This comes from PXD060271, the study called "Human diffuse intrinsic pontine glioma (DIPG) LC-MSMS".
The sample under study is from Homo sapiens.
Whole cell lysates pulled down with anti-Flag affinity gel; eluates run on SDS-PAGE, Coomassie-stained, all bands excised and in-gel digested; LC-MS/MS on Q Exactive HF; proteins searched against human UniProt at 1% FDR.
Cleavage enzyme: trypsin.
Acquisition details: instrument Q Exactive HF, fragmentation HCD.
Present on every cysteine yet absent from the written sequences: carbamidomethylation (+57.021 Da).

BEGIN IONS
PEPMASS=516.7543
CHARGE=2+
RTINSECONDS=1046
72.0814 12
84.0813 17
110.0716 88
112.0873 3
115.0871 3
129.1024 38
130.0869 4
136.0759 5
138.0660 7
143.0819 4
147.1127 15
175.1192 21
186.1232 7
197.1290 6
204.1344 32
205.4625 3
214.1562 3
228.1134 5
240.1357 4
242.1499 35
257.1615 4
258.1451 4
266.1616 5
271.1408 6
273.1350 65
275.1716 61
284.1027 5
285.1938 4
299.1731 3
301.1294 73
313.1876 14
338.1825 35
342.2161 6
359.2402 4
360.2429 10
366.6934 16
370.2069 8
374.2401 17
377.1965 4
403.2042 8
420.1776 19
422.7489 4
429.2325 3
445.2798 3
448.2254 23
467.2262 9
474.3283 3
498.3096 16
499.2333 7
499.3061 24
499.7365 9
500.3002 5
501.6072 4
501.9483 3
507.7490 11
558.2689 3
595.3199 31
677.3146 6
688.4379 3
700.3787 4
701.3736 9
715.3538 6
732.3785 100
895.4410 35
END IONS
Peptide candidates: {"HYHKEYR": "99%"}
Mods: none
Chemical formula: C47H65N15O12
Calculated mass: 1031.4937 Da
Protein match: Large ribosomal subunit protein uL30 (RPL7, P18124)
Neutral mass: 1031.494 Da
Stretches of unproven order: none
Peak labels:
* 84.0813 = immonium K-NH3
* 110.0716 = immonium H
* 112.0873 = immonium R-NH3
* 136.0759 = immonium Y
* 175.1192 = y1
* 240.1357 = internal KE-H2O
* 258.1451 = internal KE
* 266.1616 = internal HK
* 273.1350 = a2
* 301.1294 = b2
* 338.1825 = y2
* 366.6934 = y5^2+
* 420.1776 = b3-H2O
* 448.2254 = y6^2+
* 467.2262 = y3
* 507.7490 = precursor-H2O^2+
* 558.2689 = internal YHKE
* 595.3199 = y4
* 677.3146 = b5-H2O
* 715.3538 = y5-NH3
* 732.3785 = y5
* 895.4410 = y6